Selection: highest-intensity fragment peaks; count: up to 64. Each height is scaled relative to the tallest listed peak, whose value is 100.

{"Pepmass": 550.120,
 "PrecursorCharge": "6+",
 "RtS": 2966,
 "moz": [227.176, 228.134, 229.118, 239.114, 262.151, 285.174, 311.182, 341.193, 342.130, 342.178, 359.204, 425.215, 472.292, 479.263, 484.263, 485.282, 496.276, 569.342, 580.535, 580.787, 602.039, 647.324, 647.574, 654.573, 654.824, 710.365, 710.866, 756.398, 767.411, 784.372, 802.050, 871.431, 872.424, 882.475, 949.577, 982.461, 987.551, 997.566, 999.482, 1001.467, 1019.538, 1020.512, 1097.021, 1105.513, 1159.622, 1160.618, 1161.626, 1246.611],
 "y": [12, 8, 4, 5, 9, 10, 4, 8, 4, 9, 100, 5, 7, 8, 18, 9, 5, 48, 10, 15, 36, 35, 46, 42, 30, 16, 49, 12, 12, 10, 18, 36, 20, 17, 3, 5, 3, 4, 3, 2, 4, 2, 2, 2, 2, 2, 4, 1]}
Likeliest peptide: QRQAILGDHPSSFRHDGYGSHGPLLPLPSR (0.90)
Modified residues: none
Explained intensity: 39%
Bonds covered: 9 of 29
From protein: Heterogeneous nuclear ribonucleoprotein L-like (Hnrnpll, Q921F4)
Protein's organism: Mus musculus
Order taken from the database: Q1-A4, I5-D8, P10-H21, P23-L25, S29-R30
Assigned peaks: 359.20 [y3]; 569.34 [y5]; 484.26 [b4]; 802.05 [b22³⁺]; 882.48 [b8]; 710.37 [b13-H2O²⁺]; 285.17 [y5²⁺]; 262.15 [y2]; 342.18 [y3-NH3]; 228.13 [y4-NH3²⁺]; 341.19 [y3-H2O]; 472.29 [y4]; 1019.54 [b9]; 949.58 [y9]; 1097.02 [b20-NH3²⁺]

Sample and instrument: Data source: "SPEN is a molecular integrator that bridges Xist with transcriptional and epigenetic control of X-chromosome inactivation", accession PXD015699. Source organism: Mus musculus. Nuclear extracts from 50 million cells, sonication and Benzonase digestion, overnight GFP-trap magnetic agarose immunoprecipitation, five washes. Conditions of this sample: material: nuclear extract; extract: GFP-trap immunoprecipitate. The peptides come from proteins digested with trypsin. Setup: Q Exactive HF-X, HCD.